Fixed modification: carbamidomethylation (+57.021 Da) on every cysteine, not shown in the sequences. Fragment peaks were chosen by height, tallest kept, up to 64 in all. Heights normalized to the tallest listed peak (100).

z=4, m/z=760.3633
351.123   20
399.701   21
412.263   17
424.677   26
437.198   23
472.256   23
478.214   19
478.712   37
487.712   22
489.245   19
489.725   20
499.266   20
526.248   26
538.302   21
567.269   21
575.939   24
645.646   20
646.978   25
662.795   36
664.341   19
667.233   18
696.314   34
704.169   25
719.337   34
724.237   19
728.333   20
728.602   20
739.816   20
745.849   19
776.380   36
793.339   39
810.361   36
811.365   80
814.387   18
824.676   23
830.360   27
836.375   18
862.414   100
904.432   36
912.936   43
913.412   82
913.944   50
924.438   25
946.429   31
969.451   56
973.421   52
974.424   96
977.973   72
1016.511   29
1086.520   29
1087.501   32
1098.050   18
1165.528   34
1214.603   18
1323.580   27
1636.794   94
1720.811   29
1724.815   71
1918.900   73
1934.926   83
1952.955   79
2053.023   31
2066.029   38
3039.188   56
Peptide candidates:
1) HLGQMENYLQTSSLLASDHHLTEEER - fairly confident, 90%
Modified residues: none; Formula: C128H200N38O46S; Error: +1.4 ppm; Share of listed intensity explained: 34%; Protein's organism: Mus musculus; Measured neutral mass: 3037.424 Da
Marked peaks: 862.414 = y15 2+, 1636.794 = y14, 1934.926 = y17-H2O, 1952.955 = y17, 973.421 = b8, 912.936 = y16 2+, 793.339 = b7-NH3, 2066.029 = y18, 810.361 = b7, 904.432 = y16-NH3 2+, 776.380 = y6, 696.314 = b6, 1165.528 = y9, 1086.520 = b9, 1323.580 = y11, 567.269 = b5, 478.214 = b8-H2O 2+

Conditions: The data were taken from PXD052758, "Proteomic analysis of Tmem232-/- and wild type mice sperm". Sample from Mus musculus. Sample conditions: material: sperm from caudal epididymis; time: 8 weeks old; multiplexed genotypes: Tmem232 knockout and wild type. enzyme=trypsin. Spectra were acquired on timsTOF Pro. Peaks come from MaxQuant's processed lists, in which most multiply charged fragments are given as 1+.